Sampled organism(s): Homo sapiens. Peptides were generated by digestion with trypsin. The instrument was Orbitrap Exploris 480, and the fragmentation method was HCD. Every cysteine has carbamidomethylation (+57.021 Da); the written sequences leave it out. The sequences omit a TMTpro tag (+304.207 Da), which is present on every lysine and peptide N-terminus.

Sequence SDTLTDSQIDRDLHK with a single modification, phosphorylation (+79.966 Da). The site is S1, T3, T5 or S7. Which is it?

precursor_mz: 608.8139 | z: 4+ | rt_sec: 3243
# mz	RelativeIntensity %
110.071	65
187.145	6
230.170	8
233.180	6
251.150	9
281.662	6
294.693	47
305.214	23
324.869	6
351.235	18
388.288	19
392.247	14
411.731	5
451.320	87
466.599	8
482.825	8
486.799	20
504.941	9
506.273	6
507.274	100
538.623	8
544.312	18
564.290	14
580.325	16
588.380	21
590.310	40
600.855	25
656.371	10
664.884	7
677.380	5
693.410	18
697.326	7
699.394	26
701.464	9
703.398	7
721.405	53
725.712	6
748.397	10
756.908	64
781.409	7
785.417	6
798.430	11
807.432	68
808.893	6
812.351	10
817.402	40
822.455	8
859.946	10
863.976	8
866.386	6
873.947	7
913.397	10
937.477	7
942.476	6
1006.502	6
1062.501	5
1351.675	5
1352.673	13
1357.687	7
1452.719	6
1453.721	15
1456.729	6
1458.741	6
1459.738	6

The modified residue is S7: SDTLTDS[Phospho]QIDRDLHK. A modification at S7 accounts for b5 at 822.455 and b6 at 937.477, whereas one at T5 does not. ion(s): b4 at 721.405, b5 at 822.455 and b6 at 937.477 | fits: S7 | does not fit: T3. S7 accounts for b1 at 392.247, b2 at 507.274 and b4 at 721.405, which S1 cannot do.

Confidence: confident
Annotation:
451.320 → y1
588.380 → y2
294.693 → y2(2+)
701.464 → y3
351.235 → y3(2+)
486.799 → y5(2+)
324.869 → y5(3+)
544.312 → y6(2+)
600.855 → y7(2+)
664.884 → y8(2+)
392.247 → b1
507.274 → b2
721.405 → b4
822.455 → b5
937.477 → b6
866.386 → b12(2+)
656.371 → y8-NH3(2+)
699.394 → y9-H3PO4(2+)
756.908 → y10-H3PO4(2+)
807.432 → y11-H3PO4(2+)
863.976 → y12-H3PO4(2+)
590.310 → b3-H2O
703.398 → b4-H2O
1006.502 → b7-H3PO4
817.402 → b12-H3PO4(2+)
873.947 → b13-H3PO4(2+)
942.476 → b14-H3PO4(2+)
580.325 → a3
693.410 → a4
251.150 → internal-LH
110.071 → imm(H)
305.214 → whole tag